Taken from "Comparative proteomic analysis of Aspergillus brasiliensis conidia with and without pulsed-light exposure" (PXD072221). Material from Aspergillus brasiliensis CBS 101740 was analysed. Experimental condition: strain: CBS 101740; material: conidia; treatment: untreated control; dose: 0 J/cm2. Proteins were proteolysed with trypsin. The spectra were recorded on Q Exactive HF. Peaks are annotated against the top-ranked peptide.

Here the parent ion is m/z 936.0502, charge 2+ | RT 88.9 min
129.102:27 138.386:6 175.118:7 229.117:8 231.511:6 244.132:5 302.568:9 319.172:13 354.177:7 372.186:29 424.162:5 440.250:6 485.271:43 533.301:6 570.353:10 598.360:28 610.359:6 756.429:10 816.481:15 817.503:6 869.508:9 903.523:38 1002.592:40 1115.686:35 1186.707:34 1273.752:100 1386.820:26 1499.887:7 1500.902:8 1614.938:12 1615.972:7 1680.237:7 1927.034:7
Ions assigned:
  1273.752 y13
  485.271 b5
  1002.592 y10
  903.523 y9
  1115.686 y11
  1186.707 y12
  372.186 b4
  598.360 b6
  1386.820 y14
  816.481 y8
  319.172 y3
  1614.938 y16
  756.429 b8
  869.508 b9
  229.117 internal DL
  1500.902 y15 iso1
  1499.887 y15
  354.177 b4-H2O
  175.118 y1
  533.301 y5
Putative peptide: AGKDLISALVSGLLTIGSR
Certainty: 99%
Alternatives: none
Elemental formula: C82H147N23O26; Monoisotopic mass: 1870.0888 Da; Intensity explained: 81%; Protein: ATP citrate synthase (ASPBRDRAFT_113236, A0A1L9V0Q9); Protein positions: 461-479; Measured neutral mass: 1870.086 Da; Order not shown by the fragments: A1-K3, G12-L14, T15-I16, G17-S18